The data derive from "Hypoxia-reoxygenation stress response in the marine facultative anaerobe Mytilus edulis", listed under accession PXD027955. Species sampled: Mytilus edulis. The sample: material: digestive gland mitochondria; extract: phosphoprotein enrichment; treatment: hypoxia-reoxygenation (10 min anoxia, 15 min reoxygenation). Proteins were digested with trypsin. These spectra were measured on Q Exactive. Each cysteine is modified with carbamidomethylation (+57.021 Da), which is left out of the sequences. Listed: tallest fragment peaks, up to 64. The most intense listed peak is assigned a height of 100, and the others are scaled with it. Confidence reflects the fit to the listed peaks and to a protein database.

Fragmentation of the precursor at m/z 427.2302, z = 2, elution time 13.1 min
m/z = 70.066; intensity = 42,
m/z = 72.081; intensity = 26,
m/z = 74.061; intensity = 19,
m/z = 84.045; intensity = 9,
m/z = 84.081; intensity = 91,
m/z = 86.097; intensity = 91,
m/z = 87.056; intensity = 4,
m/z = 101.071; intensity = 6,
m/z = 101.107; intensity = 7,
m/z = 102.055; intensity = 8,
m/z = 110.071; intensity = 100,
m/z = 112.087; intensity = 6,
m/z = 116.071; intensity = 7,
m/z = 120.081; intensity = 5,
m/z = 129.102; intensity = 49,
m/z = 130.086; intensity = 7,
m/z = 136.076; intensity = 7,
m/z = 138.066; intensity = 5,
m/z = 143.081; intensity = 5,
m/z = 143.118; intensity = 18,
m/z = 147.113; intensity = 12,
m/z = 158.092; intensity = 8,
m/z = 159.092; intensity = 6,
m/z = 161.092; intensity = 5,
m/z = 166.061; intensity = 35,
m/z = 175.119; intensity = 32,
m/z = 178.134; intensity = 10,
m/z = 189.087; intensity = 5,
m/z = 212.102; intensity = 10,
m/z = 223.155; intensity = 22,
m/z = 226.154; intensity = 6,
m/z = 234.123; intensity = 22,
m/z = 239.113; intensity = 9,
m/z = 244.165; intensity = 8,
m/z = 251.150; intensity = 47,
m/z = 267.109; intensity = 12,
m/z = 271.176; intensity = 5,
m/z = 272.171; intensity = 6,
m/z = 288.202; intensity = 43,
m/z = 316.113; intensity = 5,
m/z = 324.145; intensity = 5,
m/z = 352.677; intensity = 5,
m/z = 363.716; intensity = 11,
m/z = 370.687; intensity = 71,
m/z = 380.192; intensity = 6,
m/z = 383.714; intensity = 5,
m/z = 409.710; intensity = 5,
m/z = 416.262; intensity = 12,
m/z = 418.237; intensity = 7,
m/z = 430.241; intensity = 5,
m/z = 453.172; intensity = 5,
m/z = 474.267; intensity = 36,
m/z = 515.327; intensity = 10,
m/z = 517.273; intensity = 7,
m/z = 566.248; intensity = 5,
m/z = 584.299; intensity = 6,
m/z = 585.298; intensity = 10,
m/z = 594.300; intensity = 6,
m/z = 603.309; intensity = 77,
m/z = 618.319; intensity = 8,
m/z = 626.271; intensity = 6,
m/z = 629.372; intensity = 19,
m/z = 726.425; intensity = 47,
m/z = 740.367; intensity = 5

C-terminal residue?
That is arginine (R).

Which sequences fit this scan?
LHEGEIR
Confidence: 0.98

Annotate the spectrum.
- immonium E-H2O, 84.045
- immonium L/I, 86.097
- immonium E, 102.055
- immonium H, 110.071
- immonium R-NH3, 112.087
- y1-NH3, 158.092
- y1, 175.119
- a2, 223.155
- internal HE-CO, 239.113
- b2, 251.150
- internal HE, 267.109
- y2-NH3, 271.176
- y2, 288.202
- internal EGE, 316.113
- y6++, 370.687
- b3, 380.192
- internal HEGE, 453.172
- y4, 474.267
- y5-H2O, 585.298
- y5, 603.309
- y6, 740.367

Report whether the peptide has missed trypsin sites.
No missed cleavages.

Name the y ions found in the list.
y1, y2, y4, y5 and y6.

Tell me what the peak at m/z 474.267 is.
The peak at m/z 474.267 is y4: the last 4 residues (GEIR), charge 1+.